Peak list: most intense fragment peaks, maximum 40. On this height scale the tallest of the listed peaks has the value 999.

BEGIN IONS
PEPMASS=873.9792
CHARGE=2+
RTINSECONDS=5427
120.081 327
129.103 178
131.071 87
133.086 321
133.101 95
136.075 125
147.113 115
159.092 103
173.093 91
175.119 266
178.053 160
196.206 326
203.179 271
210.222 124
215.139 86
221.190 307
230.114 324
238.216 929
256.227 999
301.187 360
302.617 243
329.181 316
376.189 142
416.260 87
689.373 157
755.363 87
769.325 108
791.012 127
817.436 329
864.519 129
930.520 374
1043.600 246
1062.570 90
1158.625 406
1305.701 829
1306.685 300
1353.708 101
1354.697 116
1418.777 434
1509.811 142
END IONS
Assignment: TAGVIFDIIQC[Carbamidomethyl]LIQR
ID confidence: 99%
Modified residues: carbamidomethylation on C11
Molecular formula: C78H131N21O22S
Monoisotopic mass: 1745.9498 Da
Mass error: -3.4 ppm
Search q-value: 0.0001
Protein match: DUF676 domain-containing protein (ASPBRDRAFT_171236, A0A1L9URE2)
Precursor neutral mass: 1745.944 Da
Residues whose order the peaks leave open: T1-A2, C11-L12, I13-Q14
What each peak is: {"120.081": "immonium F", "173.093": "b2", "175.119": "y1", "230.114": "b3", "301.187": "a4", "329.181": "b4", "416.260": "y3", "689.373": "y5", "817.436": "b8", "930.520": "b9", "1043.600": "y8", "1158.625": "y9", "1305.701": "y10", "1418.777": "y11"}

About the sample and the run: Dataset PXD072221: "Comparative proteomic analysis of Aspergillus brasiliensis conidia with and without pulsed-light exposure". Derived from Aspergillus brasiliensis CBS 101740. Sample conditions: strain: CBS 101740; material: conidia; treatment: pulsed light; dose: 1.24 J/cm2. Cleavage enzyme: trypsin. The mass spectrometer used for acquisition was Q Exactive HF.